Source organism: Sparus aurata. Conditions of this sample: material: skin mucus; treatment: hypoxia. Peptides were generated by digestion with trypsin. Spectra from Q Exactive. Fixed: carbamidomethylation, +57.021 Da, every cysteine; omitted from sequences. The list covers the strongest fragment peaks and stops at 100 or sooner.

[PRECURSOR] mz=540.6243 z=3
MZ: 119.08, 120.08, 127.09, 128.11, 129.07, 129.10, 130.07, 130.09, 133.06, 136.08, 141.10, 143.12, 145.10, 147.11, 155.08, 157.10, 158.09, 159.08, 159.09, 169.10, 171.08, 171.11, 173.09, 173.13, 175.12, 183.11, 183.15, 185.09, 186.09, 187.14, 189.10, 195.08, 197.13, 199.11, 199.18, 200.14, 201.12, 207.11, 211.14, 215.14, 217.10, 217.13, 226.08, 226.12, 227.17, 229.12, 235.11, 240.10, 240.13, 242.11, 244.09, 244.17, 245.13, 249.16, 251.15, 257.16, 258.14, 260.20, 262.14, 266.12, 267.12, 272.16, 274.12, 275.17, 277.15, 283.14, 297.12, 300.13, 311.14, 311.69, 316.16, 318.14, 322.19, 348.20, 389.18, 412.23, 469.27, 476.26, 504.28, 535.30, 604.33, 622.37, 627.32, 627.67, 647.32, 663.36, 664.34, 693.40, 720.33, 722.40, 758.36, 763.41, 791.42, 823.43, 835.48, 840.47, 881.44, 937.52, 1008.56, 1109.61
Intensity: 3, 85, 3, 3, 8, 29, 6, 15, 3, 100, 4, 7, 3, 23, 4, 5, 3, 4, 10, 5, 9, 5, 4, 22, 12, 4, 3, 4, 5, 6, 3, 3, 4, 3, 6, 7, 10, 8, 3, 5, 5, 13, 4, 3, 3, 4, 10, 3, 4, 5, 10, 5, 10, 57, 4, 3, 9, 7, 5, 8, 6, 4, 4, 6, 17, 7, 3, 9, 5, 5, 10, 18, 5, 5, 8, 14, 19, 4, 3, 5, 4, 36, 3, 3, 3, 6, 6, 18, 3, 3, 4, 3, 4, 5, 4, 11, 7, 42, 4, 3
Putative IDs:
1) LYFSTAPFAPLHQK (0.99)
Precursor mass error: +0.2 ppm
Bonds covered: 10 of 13
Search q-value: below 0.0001
From protein: Nuclear pore complex protein Nup155 (NUP155, A0A671YH61)
Precursor neutral mass: 1618.851 Da
Order taken from the database: L1-Y2, F3-S4, P10-L11
Matched peaks: 147.11: y(1); 275.17: y(2); 412.23: y(3); 622.37: y(5); 311.69: y(5)++; 693.40: y(6); 840.47: y(7); 937.52: y(8); 469.27: y(8)++; 1008.56: y(9); 1109.61: y(10); 277.15: b(2); 129.10: y(1)-H2O; 130.09: y(1)-NH3; 257.16: y(2)-H2O; 258.14: y(2)-NH3; 664.34: b(12)-H2O++; 249.16: a(2); 141.10: internal-AP-CO; 145.10: internal-TA-CO; 155.08: internal-TA-H2O; 169.10: internal-AP; 173.09: internal-TA; 183.15: internal-PL-CO; 207.11: internal-FS-CO; 211.14: internal-PL; 217.10: internal-FS-H2O; 217.13: internal-PF-CO; 235.11: internal-FS; 245.13: internal-PF; 251.15: internal-LH; 266.12: internal-HQ; 283.14: internal-YF-CO; 311.14: internal-YF; 316.16: internal-APF; 348.20: internal-PLH; 476.26: internal-PLHQ; 663.36: internal-PFAPLH; 120.08: F immonium; 136.08: Y immonium